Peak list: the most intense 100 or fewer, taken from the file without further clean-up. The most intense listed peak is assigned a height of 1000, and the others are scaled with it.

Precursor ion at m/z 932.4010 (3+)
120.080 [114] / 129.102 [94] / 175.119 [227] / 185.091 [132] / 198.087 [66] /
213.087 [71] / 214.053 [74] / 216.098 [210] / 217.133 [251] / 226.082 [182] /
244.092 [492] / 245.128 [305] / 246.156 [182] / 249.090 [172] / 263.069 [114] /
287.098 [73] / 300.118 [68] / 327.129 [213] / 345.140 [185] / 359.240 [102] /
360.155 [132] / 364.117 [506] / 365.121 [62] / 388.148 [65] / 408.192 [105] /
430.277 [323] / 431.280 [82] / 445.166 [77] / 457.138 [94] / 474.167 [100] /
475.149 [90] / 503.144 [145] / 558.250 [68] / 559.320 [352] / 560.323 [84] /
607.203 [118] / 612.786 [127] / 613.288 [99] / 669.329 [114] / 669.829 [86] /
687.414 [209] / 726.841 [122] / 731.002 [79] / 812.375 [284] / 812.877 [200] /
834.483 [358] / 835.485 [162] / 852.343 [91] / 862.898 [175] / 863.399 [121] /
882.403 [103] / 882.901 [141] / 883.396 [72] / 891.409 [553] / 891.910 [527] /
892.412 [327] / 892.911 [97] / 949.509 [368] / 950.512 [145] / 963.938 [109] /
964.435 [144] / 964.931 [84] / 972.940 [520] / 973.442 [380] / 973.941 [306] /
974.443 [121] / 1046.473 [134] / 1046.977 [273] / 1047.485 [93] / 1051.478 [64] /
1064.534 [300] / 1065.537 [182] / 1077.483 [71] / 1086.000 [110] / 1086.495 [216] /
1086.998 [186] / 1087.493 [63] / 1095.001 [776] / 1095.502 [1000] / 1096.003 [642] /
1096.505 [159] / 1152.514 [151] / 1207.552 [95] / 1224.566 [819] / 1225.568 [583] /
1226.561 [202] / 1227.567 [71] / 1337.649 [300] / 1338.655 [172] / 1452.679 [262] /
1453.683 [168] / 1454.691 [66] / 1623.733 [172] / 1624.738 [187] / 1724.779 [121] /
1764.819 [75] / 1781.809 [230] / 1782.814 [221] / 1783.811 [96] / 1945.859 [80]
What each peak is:
175.119  y(1)
246.156  y(2)
359.240  y(3)
430.277  y(4)
559.320  y(5)
687.414  y(6)
834.483  y(7)
949.509  y(8)
1064.534  y(9)
1224.566  y(10)
612.786  y(10)(2+)
1337.649  y(11)
669.329  y(11)(2+)
1452.679  y(12)
726.841  y(12)(2+)
1623.733  y(14)
812.375  y(14)(2+)
1724.779  y(15)
862.898  y(15)(2+)
1781.809  y(16)
891.409  y(16)(2+)
972.940  y(17)(2+)
1046.473  y(18)(2+)
1095.001  y(19)(2+)
1152.514  y(20)(2+)
244.092  b(2)
345.140  b(3)
607.203  b(5)
882.403  y(16)-18(2+)
882.901  y(16)-17(2+)
963.938  y(17)-18(2+)
964.435  y(17)-17(2+)
1086.000  y(19)-18(2+)
1086.495  y(19)-17(2+)
226.082  b(2)-18
327.129  b(3)-18
474.167  b(4)-18
475.149  b(4)-17
216.098  a(2)
185.091  internal-DP-28
213.087  internal-DP
217.133  internal-PF-28
245.128  internal-PF
249.090  internal-TM(ox)
263.069  internal-M(ox)D
287.098  internal-GND
360.155  internal-DPF
364.117  internal-TM(ox)D
388.148  internal-TGND
408.192  internal-PFY
120.080  immonium F
365.121  internal-TM(ox)D M+1
431.280  y(4) M+1
560.323  y(5) M+1
613.288  y(10)(2+) M+1
669.829  y(11)(2+) M+1
812.877  y(14)(2+) M+1
835.485  y(7) M+1
863.399  y(15)(2+) M+1
883.396  y(16)-17(2+) M+1
891.910  y(16)(2+) M+1
892.412  y(16)(2+) M+2
892.911  y(16)(2+) M+3
950.512  y(8) M+1
964.931  y(17)-17(2+) M+1
973.442  y(17)(2+) M+1
973.941  y(17)(2+) M+2
974.443  y(17)(2+) M+3
1046.977  y(18)(2+) M+1
1047.485  y(18)(2+) M+2
1065.537  y(9) M+1
1086.998  y(19)-17(2+) M+1
1087.493  y(19)-17(2+) M+2
1095.502  y(19)(2+) M+1
1096.003  y(19)(2+) M+2
1096.505  y(19)(2+) M+3
1225.568  y(10) M+1
1226.561  y(10) M+2
1227.567  y(10) M+3
1338.655  y(11) M+1
1453.683  y(12) M+1
1454.691  y(12) M+2
1624.738  y(14) M+1
1782.814  y(16) M+1
1783.811  y(16) M+2
Putative peptide: NETM(ox)DPFYGTGNDIC(cam)DDFKEALAR
Reliability: almost certain
Formula: C118H175N31O44S2
Theoretical neutral mass: 2794.1851 Da
Mass error: -1.4 ppm
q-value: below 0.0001
Neutral mass: 2794.181 Da
Order taken from the database: N1-E2, G11-N12

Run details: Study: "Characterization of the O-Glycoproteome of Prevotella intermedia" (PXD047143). Source organism: Prevotella intermedia ATCC 25611 = DSM 20706. Sample details: strain: ATCC 25611. Protein digestion was performed with trypsin. The experiment used Orbitrap Fusion Lumos as its mass spectrometer.